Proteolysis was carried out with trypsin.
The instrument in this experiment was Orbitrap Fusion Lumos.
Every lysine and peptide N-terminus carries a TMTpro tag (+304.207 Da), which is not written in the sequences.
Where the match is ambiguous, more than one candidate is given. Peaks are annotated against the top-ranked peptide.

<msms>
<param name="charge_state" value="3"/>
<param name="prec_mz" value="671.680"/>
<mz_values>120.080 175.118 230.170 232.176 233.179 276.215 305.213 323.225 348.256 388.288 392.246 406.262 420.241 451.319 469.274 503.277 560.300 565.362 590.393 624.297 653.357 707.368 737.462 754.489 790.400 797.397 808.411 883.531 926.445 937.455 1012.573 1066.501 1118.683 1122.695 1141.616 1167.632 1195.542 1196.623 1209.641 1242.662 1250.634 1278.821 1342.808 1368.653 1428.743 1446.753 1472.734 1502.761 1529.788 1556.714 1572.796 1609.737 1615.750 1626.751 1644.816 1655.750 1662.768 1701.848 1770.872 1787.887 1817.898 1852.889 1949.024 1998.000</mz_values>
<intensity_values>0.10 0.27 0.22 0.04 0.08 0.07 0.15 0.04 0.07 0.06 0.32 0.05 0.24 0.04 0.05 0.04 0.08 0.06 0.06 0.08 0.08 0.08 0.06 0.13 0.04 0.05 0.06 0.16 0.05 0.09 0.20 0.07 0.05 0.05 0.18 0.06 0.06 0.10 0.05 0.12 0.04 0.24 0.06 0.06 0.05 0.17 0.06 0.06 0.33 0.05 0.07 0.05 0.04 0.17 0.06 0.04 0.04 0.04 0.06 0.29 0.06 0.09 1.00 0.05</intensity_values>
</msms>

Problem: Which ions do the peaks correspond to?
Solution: y10-CH4SO at 1529.788; a1 at 392.246; y1 at 175.118; b1 at 420.241; y5 at 1012.573; y6 at 1141.616; y9 at 1446.753; y4 at 883.531; whole tag at 305.213; y3 at 754.489; y7 at 1242.662; imm(F) at 120.080; b6-CH4SO at 937.455; b4-CH4SO at 707.368; b3-CH4SO at 560.300; b3 at 624.297; b7-CH4SO at 1066.501; y2-NH3 at 590.393; b5-CH4SO at 808.411; b8-CH4SO at 1195.542; y3-NH3 at 737.462; y10++ at 797.397; y9-H2O at 1428.743; b2-CH4SO at 503.277

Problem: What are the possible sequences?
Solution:
* DM(ox)GFTEEEFKR: 99%

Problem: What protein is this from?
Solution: Adenosine deaminase (Ada, P03958), residues 314 to 324.

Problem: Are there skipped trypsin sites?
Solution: Count: 1. Location: after K10.